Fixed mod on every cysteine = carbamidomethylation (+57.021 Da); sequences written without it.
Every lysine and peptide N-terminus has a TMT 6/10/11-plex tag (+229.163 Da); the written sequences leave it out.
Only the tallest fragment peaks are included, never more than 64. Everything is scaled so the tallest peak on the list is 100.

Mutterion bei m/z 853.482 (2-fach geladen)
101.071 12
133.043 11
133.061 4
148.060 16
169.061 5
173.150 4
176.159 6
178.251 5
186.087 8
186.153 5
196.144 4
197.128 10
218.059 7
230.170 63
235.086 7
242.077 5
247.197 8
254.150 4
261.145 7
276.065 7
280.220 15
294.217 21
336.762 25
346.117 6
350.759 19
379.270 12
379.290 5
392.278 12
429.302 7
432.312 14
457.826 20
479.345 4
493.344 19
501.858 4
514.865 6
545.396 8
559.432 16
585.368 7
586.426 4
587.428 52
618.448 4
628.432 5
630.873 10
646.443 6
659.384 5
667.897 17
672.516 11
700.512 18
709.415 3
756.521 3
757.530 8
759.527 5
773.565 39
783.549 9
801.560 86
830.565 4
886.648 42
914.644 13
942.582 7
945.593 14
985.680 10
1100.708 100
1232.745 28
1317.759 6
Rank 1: KITIADCGQLE (99%)
Chemical formula: C68[13C]8H130N16[15N]2O23S
Monoisotopic mass: 1704.9486 Da
Cleavages seen: 10 of 10
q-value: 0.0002
Protein's organism: Homo sapiens
Observed mass: 1704.949 Da
Peak assignments:
y1+	148.060
y2+	261.145
b1+	587.428
b2+	700.512
b3+	801.560
b4+	914.644
b5+	985.680
b5++	493.344
b6+	1100.708
b7++	630.873
b8+	1317.759
b8++	659.384
b3-H2O+	783.549
a1+	559.432
a2+	672.516
a3+	773.565
a4+	886.648
int(GQ)	186.087
int(CG)	218.059
int(DC)	276.065
int(CGQ)	346.117
imm Q	101.071
imm C(cam)	133.043
whole tag	230.170

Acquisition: The sample comes from Homo sapiens. Conditions of this sample: material: secretome (cell culture supernatant). Enzyme: trypsin. Instrument = Q Exactive.